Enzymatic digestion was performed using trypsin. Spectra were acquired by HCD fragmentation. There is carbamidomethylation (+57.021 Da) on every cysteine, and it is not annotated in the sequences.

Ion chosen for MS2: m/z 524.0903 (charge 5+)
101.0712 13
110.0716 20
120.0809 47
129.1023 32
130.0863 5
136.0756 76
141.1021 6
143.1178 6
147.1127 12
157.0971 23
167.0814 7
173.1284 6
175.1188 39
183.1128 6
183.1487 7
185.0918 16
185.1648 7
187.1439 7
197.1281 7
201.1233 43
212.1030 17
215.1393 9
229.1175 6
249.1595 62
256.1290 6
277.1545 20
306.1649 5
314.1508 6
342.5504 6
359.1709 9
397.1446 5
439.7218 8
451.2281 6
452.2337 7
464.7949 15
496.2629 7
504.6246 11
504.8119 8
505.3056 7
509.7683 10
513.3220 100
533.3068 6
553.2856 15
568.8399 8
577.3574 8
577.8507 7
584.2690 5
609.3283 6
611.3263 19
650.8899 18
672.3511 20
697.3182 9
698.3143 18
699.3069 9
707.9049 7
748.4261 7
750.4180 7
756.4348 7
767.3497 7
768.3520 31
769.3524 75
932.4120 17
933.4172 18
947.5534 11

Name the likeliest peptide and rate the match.
SPAGSIVHELNPNFQPPKRPFKR - almost certain, 99%

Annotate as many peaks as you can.
101.07,imm(Q)
110.07,imm(H)
120.08,imm(F)
157.10,a2+
167.08,b2-H2O+
175.12,y1+
185.09,b2+
256.13,b3+
342.55,y8+++
359.17,internal PNF
439.72,b9++
464.79,y7++
496.26,b10++
504.62,y12+++
504.81,y8-NH3++
513.32,y8++
553.29,b11++
568.84,y9-NH3++
650.89,y10++
707.90,y11++
756.43,y12++

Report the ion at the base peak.
m/z 513.3220 = y8++; the last 8 residues (PPKRPFKR), charge 2+.